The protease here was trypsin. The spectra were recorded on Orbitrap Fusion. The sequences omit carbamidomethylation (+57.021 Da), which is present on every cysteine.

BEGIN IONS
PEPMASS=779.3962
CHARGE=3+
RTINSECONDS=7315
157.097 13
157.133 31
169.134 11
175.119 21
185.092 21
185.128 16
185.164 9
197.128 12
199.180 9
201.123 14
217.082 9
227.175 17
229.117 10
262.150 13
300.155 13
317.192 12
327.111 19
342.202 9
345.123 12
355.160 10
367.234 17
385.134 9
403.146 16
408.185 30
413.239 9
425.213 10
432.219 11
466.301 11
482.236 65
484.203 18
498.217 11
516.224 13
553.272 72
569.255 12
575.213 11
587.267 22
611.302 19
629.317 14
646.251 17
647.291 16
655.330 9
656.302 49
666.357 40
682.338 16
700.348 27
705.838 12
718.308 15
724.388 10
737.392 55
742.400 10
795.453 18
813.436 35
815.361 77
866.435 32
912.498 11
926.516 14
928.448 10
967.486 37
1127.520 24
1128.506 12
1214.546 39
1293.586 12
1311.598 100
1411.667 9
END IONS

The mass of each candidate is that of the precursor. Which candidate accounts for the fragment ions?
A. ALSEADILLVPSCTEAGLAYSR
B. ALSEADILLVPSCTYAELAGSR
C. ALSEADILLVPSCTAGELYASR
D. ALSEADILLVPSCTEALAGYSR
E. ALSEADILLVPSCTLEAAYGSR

Answer D: ALSEADILLVPSCTEALAGYSR.

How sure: 98%
Annotation:
1311.598,y12
553.272,y5
482.236,y4
737.392,y7
656.302,y12++
666.357,y6
1214.546,y11
967.486,y9
813.436,b8
866.435,y8
157.133,a2
408.185,y3-NH3
700.348,b7
1127.520,y10
587.267,b6
185.092,PS internal
175.119,y1
327.111,PSC-H2O internal
227.175,IL internal
646.251,PSCTEA internal
403.146,SEAD internal
647.291,y12-H2O++
185.128,b2
682.338,b7-H2O
926.516,b9
201.123,LS internal
262.150,y2
157.097,PS-CO internal
300.155,ADI internal
705.838,y13++
197.128,VP internal
345.123,PSC internal
1293.586,y12-H2O
569.255,b6-H2O
575.213,PSCTE internal
169.134,VP-CO internal
229.117,DI internal
425.213,y3
217.082,SE internal
342.202,DIL internal
413.239,ADIL internal
199.180,IL-CO internal
Another precursor seems to contribute: LGIPVVAVVDTNCSPDGVDYIIPGNDDAAR, charge 4, m/z 778.89; its peaks: y3 317.192, y4 432.219, y7 718.308, y8 815.361, y9 928.448